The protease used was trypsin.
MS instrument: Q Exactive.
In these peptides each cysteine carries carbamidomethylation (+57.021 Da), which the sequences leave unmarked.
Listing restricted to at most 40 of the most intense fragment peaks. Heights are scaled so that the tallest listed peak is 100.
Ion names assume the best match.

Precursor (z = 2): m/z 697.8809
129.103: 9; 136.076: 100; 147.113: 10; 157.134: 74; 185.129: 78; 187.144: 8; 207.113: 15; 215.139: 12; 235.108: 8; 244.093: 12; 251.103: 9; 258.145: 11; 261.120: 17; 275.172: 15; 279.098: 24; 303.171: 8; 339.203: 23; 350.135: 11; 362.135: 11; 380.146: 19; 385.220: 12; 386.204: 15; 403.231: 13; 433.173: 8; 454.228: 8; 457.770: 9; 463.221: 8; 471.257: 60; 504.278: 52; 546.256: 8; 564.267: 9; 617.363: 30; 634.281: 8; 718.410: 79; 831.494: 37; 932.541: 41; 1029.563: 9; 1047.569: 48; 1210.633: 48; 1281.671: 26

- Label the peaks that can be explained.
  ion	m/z
y1-18	129.103
immonium Y	136.076
y1	147.113
a2	157.134
b2	185.129
internal TL-28	187.144
internal AY-28	207.113
internal TL	215.139
internal AY	235.108
internal YD-28	251.103
y2-17	258.145
y2	275.172
internal YD	279.098
internal AYD	350.135
internal YDT-18	362.135
internal YDT	380.146
y3-18	385.220
y3-17	386.204
y3	403.231
y8-18(2+)	457.770
b4	463.221
internal LTQQ	471.257
y4	504.278
b5-18	546.256
b5	564.267
y5	617.363
y6	718.410
y7	831.494
y8	932.541
y9-18	1029.563
y9	1047.569
y10	1210.633
y11	1281.671

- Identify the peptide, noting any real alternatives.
  IAYDTLTLTQQK
Confidence in the match: near certain, 99%
Alternatives: none in contention

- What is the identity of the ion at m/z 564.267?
  At m/z 564.267 the ion is b5, which denotes the first 5 residues (IAYDT), charge 1+.